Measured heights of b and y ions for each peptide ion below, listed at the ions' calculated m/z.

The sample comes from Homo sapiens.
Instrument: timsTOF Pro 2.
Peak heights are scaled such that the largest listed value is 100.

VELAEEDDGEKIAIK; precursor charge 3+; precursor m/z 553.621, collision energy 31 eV
229.118	61	b2
260.197	26	y2
331.234	51	y3
342.202	55	b3
444.318	50	y4
494.769	51	y9^2
542.282	46	b5
559.290	59	y10^2
572.413	52	y5
608.272	67	b11^2
623.812	57	y11^2
659.330	100	y12^2
715.872	83	y13^2
758.477	59	y7
780.394	57	y14^2
873.504	45	y8
988.531	47	y9
1117.573	34	y10
1246.616	44	y11
1317.653	19	y12

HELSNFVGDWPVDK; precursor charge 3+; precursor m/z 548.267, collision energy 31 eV
262.140	46	y2
267.109	39	b2
458.261	100	y4
581.268	90	b5
641.796	43	b11^2
644.340	12	y5
728.336	49	b6
759.367	9	y6
816.389	68	y7
915.457	26	y8
999.453	32	b9

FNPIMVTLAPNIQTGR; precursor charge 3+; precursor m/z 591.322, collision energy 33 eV
461.247	63	y4
472.255	54	b4
574.331	99	y5
603.296	48	b5
688.374	45	y6
702.364	75	b6
785.426	100	y7
803.412	42	b7

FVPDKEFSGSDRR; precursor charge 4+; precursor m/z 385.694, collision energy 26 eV
247.144	39	b2
267.143	30	y4^2
331.220	49	y2
432.219	69	b7^2
477.225	100	y8^2
533.279	23	y4
541.273	46	y9^2
590.300	35	y5
598.786	61	y10^2
677.333	36	y6
824.401	24	y7